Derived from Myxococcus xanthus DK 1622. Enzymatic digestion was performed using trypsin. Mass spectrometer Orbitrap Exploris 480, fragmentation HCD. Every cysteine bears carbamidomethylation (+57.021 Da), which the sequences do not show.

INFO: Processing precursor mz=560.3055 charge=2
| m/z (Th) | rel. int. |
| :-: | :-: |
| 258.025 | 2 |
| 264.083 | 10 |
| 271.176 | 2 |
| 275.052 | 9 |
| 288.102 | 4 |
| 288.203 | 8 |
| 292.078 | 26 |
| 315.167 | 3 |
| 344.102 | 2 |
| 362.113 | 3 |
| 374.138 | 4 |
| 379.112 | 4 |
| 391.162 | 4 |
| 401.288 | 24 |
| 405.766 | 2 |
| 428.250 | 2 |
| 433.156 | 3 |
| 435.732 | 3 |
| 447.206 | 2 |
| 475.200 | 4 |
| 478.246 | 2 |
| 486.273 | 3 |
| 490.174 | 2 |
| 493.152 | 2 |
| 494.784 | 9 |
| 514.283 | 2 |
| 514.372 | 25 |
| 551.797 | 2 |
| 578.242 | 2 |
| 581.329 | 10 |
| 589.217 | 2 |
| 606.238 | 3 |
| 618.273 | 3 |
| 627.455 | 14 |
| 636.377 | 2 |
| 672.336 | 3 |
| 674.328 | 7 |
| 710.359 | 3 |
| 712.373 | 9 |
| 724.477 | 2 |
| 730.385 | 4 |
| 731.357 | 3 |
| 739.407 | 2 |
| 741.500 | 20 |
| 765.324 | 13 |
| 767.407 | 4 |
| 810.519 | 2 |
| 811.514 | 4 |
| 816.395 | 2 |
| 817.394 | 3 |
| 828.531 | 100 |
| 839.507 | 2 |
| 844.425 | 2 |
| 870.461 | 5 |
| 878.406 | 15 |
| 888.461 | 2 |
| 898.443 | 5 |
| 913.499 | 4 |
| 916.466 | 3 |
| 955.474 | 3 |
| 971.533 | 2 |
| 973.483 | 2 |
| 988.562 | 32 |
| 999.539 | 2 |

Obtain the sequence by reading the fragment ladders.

For precursor m/z 560.3055 and charge 2+: neutral mass 1118.596 Da.

y series from the C-terminal end, starting value H2O + H+ (19.018):
y2 288.203: +269.185 = perhaps L/I + R (order unknown)
y3 401.288: +113.085 = L/I
y4 514.372: +113.084 = L/I
y5 627.455: +113.083 = L/I
y6 741.500: +114.045 = N
y7 828.531: +87.031 = S
y8 988.562: +160.031 = C(+57.02)
The gap from the last y ion to the whole peptide (MH+) is 131.04, which corresponds to M

b series, read from the N-terminus, beginning at a proton (1.007):
b2 292.078: +291.071 = perhaps C(+57.02) + M (order unknown)
b3 379.112: +87.034 = S
b4 493.152: +114.040 = N
b5 606.238: +113.086 = L/I

The steps fix MCSNLLL[269.185 Da], where a mass stands for residues that they leave open. Leu and Ile weigh the same, so both are written L.

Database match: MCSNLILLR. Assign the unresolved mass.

LR weighs 269.185, for the gap of 269.185.
Its calculated mass is 1118.594 Da, and the precursor gives 1118.596.

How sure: 99%
Assignments:
ion	m/z
y7	828.531
y8	988.562
b2	292.078
y4	514.372
y3	401.288
y6	741.500
y5	627.455
a2	264.083
y8^2	494.784
y2	288.203
b3	379.112
CSNL internal	475.200
SNL internal	315.167
CSN internal	362.113
y8-NH3^2	486.273
b5	606.238
y7-H2O^2	405.766
y7-H2O	810.519
b4	493.152
SNLI internal	428.250
a5	578.242
y2-NH3	271.176
b5-NH3	589.217
CSN-H2O internal	344.102
y6-NH3	724.477
y8-NH3	971.533
precursor-NH3^2	551.797
Apparently also in the isolation window: ELLKDMWGE/2 at m/z 560.77, with y3 391.162, b6 730.385, y6 765.324, y7 878.406, b7 916.466, b8 973.483